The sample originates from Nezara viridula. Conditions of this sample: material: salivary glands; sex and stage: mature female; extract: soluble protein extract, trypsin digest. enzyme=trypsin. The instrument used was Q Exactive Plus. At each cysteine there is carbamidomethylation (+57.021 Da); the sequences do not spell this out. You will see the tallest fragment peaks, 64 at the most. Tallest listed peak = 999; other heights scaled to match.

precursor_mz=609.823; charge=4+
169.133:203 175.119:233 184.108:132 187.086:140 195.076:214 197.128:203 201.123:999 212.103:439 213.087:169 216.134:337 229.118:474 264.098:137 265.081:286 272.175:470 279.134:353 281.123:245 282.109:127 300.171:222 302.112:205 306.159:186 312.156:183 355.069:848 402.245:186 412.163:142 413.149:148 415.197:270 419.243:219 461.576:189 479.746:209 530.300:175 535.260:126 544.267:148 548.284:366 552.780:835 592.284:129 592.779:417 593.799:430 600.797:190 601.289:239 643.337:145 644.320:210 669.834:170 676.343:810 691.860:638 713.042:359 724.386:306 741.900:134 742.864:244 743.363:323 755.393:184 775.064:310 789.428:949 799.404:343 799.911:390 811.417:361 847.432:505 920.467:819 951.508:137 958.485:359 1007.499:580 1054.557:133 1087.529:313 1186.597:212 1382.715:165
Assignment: IWDLSKPDVPVVEFSGHQGGIR (confident, 99%)
Mods: none; Chemical formula: C111H170N30O32; Theoretical neutral mass: 2435.2597 Da; Bonds covered: 14 of 21; Neutral mass: 2435.263 Da
Matched peaks: 175.119 y1, 272.175 a2, 300.171 b2, 312.156 int PDV, 402.245 y4, 415.197 b3, 461.576 y13^3, 479.746 y9^2, 530.300 y5, 535.260 y10-18^2, 544.267 y10^2, 593.799 y11^2, 643.337 y12^2, 691.860 y13^2, 713.042 y20^3, 724.386 y7, 775.064 y21^3, 811.417 y8, 847.432 y16^2, 958.485 y9, 1054.557 b9, 1087.529 y10, 1186.597 y11, 1382.715 y13